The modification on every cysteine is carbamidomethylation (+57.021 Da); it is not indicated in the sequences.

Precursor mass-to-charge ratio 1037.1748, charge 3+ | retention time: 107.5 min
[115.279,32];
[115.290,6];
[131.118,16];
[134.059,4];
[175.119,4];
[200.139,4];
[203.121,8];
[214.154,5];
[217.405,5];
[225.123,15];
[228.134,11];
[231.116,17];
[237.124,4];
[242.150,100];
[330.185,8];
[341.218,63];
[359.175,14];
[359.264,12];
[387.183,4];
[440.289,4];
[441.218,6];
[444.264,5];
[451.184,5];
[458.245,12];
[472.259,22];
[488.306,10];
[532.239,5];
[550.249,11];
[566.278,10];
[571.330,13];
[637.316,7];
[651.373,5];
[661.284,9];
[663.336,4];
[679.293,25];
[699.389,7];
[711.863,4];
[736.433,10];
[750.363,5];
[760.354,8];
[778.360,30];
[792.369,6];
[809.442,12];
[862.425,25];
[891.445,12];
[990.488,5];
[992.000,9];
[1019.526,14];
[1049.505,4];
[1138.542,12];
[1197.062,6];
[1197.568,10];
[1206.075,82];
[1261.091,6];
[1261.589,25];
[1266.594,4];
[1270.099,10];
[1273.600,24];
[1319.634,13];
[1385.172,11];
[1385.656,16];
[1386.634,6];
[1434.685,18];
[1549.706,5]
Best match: IQVMVQPSEDIVRPEN[+0.9840]GPEQPQAGSSTSK (confidence 85%); alternatively anything else (confidence 15%)
Mods: deamidation on N16
Theoretical neutral mass: 3108.5034 Da
Precursor error: -0.3 ppm
Bonds covered: 12 of 28
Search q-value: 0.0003
Protein's organism: Homo sapiens
Neutral mass: 3108.503 Da
Order taken from the database: I1-Q2, P7-E9, I11-N16, G17-E19, P21-Q22, G24-K29
Peak identities: 200.139 int QV-CO | 203.121 int VM-CO | 214.154 a2 | 225.123 b2-NH3 | 228.134 int QV | 231.116 int VM | 242.150 b2 | 330.185 int VMV | 341.218 b3 | 359.175 int QVM | 444.264 a4 | 458.245 int QVMV | 472.259 b4 | 566.278 y6 | 571.330 b5 | 637.316 y7 | 699.389 b6 | 862.425 y9 | 990.488 y10 | 992.000 y19^2+ | 1049.505 y20^2+ | 1197.062 y23-H2O^2+ | 1197.568 y23-NH3^2+ | 1206.075 y23^2+ | 1261.091 y24-H2O^2+ | 1261.589 y24-NH3^2+ | 1270.099 y24^2+ | 1273.600 y13 | 1319.634 y25^2+ | 1434.685 y27^2+

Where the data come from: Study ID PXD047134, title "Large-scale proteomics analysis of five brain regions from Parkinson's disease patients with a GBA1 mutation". Species of origin: Homo sapiens. The sample: material: brain tissue; clinical group: idiopathic Parkinson's disease. Digest: trypsin. Instrument and fragmentation method: Q Exactive HF, HCD.